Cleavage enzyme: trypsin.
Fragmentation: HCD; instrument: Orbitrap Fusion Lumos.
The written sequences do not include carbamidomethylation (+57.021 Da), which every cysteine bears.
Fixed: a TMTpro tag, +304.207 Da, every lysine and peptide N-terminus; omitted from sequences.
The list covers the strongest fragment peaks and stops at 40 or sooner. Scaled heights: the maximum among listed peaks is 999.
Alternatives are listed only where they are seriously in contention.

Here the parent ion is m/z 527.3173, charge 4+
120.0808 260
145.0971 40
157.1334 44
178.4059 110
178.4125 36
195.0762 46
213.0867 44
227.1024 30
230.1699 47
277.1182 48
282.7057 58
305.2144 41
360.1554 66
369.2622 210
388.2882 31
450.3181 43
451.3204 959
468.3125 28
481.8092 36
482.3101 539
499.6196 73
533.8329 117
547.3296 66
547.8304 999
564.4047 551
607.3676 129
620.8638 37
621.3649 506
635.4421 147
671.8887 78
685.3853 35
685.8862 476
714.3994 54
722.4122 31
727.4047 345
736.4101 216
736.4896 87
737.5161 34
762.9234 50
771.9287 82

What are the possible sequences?
KPEMFETAIK
Confidence: near certain

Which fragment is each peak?
m/z 451.3204: y1
m/z 564.4047: y2
m/z 282.7057: y2++
m/z 635.4421: y3
m/z 736.4896: y4
m/z 737.5161: b1
m/z 369.2622: b1++
m/z 482.3101: b3++
m/z 547.8304: b4++
m/z 621.3649: b5++
m/z 685.8862: b6++
m/z 736.4101: b7++
m/z 771.9287: b8++
m/z 727.4047: b7-H2O++
m/z 762.9234: b8-H2O++
m/z 227.1024: int. PE
m/z 277.1182: int. FE
m/z 120.0808: imm(F)
m/z 305.2144: intact tag